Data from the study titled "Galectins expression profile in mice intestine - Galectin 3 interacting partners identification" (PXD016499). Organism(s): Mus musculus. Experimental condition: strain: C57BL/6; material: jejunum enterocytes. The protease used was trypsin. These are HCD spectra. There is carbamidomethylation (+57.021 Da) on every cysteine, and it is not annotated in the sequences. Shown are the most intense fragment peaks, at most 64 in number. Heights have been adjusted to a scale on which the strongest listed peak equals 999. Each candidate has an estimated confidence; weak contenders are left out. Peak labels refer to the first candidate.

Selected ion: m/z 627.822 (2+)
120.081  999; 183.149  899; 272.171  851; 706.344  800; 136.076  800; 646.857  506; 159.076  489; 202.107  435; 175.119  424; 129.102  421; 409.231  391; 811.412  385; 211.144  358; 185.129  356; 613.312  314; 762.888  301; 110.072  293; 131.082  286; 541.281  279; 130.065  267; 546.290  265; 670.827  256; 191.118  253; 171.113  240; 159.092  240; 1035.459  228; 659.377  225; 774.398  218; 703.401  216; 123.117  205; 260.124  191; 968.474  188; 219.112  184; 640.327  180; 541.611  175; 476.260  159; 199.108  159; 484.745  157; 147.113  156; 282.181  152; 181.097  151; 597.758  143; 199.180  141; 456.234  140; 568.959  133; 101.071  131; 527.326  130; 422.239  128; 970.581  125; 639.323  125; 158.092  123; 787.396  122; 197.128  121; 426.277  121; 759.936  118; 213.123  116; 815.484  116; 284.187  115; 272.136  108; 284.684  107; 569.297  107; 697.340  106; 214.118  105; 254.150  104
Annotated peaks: none made
Putative peptide: unknown
Neutral mass: 1253.629 Da